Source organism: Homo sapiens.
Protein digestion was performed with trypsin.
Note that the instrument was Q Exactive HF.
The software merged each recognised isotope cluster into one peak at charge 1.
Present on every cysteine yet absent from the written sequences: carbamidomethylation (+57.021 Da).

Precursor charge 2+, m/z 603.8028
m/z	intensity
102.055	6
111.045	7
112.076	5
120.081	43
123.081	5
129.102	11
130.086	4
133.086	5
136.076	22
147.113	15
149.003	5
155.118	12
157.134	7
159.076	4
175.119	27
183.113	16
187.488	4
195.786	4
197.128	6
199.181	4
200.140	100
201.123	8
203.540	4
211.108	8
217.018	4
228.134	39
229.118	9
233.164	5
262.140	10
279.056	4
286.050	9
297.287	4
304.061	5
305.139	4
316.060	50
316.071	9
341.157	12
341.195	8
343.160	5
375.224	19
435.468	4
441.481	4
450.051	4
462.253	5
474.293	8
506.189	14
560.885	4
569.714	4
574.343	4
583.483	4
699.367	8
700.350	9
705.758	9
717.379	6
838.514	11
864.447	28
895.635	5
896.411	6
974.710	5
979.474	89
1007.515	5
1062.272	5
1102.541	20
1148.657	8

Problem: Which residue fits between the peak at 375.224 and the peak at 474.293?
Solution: Spacing 99.069 -> valine (V), residue mass 99.068.

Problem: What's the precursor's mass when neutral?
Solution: 1205.591 Da, from (m/z − 1.00728) × 2.

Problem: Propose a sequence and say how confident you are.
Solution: NLDFQDVLDK, 99%

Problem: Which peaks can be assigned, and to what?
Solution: 147.113 is y1 +K; 262.140 is y2 +D; 375.224 is y3 +L; 474.293 is y4 +V; 717.379 is y6 +QD; 864.447 is y7 +F; 979.474 is y8 +D; 228.134 is b2 +NL; 343.160 is b3 +D; 129.102 is y1-H2O; 130.086 is y1-NH3; 699.367 is y6-H2O; 700.350 is y6-NH3; 211.108 is b2-NH3; 200.140 is a2; 201.123 is int(LD-CO); 229.118 is int(LD); 506.189 is int(DFQD); 120.081 is imm(F)

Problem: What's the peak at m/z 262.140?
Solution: m/z 262.140 is y2: the last 2 residues (DK), charge 1+.